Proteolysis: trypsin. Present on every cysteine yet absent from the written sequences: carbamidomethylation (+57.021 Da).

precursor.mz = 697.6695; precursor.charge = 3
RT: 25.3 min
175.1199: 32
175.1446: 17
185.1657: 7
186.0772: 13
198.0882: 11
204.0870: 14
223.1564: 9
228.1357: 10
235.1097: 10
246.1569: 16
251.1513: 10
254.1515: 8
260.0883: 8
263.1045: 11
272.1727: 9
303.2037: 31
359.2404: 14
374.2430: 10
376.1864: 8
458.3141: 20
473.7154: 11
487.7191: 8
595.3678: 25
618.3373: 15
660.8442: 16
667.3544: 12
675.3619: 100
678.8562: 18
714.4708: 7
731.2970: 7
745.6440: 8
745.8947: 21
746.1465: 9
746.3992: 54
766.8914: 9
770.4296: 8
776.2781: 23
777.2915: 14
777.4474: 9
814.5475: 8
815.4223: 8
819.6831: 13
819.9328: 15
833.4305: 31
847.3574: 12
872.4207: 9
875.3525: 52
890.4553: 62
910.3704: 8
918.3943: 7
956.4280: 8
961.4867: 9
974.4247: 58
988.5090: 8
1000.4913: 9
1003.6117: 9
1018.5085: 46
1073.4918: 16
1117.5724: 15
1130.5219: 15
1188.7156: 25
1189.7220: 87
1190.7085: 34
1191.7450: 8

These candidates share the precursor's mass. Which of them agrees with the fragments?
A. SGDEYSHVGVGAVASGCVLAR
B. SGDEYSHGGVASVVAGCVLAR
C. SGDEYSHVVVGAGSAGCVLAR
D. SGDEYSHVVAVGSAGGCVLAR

(C)

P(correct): 99%
Annotation:
ion	m/z
y1	175.12
y2	246.16
y3	359.24
y4	458.31
y5	618.34
y6	675.36
y7	746.40
y8	833.43
y9	890.46
y10	961.49
y11	1018.51
y12	1117.57
b3	260.09
b7	776.28
b8	875.35
b9	974.42
b9^2+	487.72
b10	1073.49
b11	1130.52
y8-H2O	815.42
y11-H2O	1000.49
b9-H2O	956.43
a8	847.36
int. VGA	228.14